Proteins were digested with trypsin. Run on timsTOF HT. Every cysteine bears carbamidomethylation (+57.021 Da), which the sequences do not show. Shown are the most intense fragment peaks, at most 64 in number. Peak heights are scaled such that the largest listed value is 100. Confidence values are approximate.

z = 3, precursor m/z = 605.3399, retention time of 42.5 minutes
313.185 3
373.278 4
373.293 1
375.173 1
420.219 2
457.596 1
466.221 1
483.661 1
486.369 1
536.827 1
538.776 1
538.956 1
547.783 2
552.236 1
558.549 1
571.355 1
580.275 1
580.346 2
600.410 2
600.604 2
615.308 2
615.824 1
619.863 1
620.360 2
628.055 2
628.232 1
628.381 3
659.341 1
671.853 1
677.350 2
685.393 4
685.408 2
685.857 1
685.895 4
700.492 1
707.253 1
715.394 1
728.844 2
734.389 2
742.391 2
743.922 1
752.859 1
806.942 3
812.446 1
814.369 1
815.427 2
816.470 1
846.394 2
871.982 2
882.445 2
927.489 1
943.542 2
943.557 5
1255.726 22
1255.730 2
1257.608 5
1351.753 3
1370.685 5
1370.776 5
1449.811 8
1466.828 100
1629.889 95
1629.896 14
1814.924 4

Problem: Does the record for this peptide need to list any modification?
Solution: Negative.

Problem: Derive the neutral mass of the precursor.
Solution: Using (m/z − 1.00728) × 3, the mass is 1812.998 Da.

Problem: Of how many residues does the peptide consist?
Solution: 16 residues in total.

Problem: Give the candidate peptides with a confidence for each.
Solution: AIYPNPSKDEVNILLK
Reliability: 99%

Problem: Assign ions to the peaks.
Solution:
1466.83  y13
1629.89  y14
1255.73  y11
1449.81  y13-NH3
685.90  y12^2+i
685.39  y12^2
373.28  y3
313.19  PSK internal
806.94  y14-NH3^2
1351.75  y12-H2O
943.54  y8
600.41  y5
871.98  y15^2
620.36  y11-NH3^2+i
486.37  y4
619.86  y11-NH3^2